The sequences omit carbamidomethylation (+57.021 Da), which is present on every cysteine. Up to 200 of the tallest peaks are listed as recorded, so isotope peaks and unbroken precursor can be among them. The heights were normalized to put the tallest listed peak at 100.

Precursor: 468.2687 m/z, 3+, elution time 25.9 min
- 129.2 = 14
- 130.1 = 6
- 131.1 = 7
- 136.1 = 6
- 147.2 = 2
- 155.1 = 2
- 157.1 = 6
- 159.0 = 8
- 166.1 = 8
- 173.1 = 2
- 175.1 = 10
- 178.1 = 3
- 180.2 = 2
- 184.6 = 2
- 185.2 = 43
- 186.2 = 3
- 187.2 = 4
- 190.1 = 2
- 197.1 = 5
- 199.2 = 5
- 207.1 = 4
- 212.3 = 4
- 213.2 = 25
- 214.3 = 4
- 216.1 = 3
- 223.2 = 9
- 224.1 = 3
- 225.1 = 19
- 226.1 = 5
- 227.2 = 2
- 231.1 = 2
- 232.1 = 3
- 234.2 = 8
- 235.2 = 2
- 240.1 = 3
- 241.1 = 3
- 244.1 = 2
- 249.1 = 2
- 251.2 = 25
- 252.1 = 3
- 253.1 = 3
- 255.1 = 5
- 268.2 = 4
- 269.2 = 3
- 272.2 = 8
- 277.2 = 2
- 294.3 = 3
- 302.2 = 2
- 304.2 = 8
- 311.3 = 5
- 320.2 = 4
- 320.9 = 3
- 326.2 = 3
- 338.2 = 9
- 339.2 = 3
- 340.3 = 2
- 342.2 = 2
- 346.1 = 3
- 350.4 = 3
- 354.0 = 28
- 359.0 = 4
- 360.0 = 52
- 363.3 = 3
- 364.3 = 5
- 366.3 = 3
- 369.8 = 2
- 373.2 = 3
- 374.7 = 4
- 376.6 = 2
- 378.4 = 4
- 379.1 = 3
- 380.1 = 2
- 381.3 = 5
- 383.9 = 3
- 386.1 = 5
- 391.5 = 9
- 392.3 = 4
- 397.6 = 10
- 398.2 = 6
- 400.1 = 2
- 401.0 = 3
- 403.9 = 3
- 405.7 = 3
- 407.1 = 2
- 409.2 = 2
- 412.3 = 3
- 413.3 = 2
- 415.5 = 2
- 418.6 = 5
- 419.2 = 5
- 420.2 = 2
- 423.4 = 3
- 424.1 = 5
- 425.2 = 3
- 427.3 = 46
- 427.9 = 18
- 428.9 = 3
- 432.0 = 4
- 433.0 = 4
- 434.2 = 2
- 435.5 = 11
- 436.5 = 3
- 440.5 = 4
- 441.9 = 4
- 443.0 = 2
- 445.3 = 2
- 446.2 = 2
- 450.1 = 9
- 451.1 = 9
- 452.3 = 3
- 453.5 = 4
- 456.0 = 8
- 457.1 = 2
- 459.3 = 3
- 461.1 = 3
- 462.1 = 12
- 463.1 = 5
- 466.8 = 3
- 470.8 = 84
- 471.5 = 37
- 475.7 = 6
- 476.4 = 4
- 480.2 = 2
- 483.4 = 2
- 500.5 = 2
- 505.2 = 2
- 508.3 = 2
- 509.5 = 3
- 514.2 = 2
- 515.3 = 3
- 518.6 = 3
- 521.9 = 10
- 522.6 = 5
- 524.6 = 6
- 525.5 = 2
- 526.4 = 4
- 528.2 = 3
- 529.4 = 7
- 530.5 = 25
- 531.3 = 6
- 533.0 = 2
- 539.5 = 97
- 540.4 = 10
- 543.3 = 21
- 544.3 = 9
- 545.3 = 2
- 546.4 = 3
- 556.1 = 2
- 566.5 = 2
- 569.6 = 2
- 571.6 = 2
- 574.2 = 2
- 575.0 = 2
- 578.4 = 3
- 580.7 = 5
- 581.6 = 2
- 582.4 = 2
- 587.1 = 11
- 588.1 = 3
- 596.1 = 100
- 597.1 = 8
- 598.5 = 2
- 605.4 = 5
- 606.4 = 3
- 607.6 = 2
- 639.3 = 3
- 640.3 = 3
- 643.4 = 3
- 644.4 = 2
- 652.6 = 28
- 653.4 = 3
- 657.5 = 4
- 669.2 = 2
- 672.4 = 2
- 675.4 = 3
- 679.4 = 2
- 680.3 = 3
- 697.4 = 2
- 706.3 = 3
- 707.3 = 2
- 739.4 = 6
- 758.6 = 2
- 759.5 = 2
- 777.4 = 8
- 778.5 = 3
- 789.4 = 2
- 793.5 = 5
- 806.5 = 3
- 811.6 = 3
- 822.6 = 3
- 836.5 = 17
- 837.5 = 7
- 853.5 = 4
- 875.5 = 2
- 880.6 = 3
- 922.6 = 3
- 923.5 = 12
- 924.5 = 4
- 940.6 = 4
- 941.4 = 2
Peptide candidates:
  VLLHSPGRPSSPR, 99%
Mods: none
Monoisotopic mass: 1401.7841 Da
Explained intensity: 44%
Bond coverage: 7 of 12
Protein: PDZ and LIM domain protein 2 (Pdlim2, Q8R1G6)
Taxon: Mus musculus
Measured neutral mass: 1401.784 Da
Stretches of unproven order: P6-R8, P9-P12
Labelled peaks: 175.1 y1 | 543.3 y5 | 853.5 y8 | 427.3 y8 2+ | 470.8 y9 2+ | 539.5 y10 2+ | 360.0 y10 3+ | 596.1 y11 2+ | 652.6 y12 2+ | 213.2 b2 | 836.5 y8-NH3 | 923.5 y9-NH3 | 530.5 y10-H2O 2+ | 587.1 y11-H2O 2+ | 185.2 a2 | 435.5 y12 3+ or a4 | 544.3 y5 isotope | 837.5 y8-NH3 isotope | 924.5 y9-NH3 isotope

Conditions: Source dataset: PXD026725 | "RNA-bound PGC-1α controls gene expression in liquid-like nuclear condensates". Derived from Mus musculus. Protein digestion was performed with trypsin. Fragments were measured at unit resolution, so match them within 0.5 m/z.